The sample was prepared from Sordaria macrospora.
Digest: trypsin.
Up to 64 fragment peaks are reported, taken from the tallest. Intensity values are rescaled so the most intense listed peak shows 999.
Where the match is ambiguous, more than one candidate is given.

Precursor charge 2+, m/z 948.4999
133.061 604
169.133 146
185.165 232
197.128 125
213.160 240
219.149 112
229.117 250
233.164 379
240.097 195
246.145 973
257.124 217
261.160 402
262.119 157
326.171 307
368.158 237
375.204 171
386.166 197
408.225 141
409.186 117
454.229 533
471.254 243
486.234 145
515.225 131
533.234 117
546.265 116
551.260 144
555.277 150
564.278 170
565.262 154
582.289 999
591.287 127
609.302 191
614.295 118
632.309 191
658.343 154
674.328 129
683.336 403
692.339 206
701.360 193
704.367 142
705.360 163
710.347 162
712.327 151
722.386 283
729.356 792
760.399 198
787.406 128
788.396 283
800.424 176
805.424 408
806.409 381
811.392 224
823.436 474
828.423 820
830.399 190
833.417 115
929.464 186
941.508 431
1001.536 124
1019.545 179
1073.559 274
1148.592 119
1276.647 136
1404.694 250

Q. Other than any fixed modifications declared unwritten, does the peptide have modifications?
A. None.

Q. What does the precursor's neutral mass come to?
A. Computed: 1894.985 Da. Method: (m/z − 1.00728) × 2.

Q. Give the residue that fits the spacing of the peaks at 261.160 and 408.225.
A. The gap equals 147.065 and corresponds to phenylalanine (F), which has a residue mass of 147.068.

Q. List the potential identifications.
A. LFFNSLTPVEQQFVIN [0.99]

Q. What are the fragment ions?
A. 133.061 y1, 246.145 y2, 1073.559 y9, 261.160 b2, 408.225 b3, 609.302 b5, 722.386 b6, 823.436 b7, 1019.545 b9, 1148.592 b10, 1276.647 b11, 1404.694 b12, 229.117 y2-NH3, 591.287 b5-H2O, 704.367 b6-H2O, 705.360 b6-NH3, 805.424 b7-H2O, 806.409 b7-NH3, 1001.536 b9-H2O, 233.164 a2, 326.171 int(PVE), 368.158 int(EQQ-H2O), 375.204 int(QFV), 386.166 int(EQQ), 409.186 int(FFN), 454.229 int(PVEQ), 533.234 int(EQQF), 582.289 int(PVEQQ), 729.356 int(PVEQQF)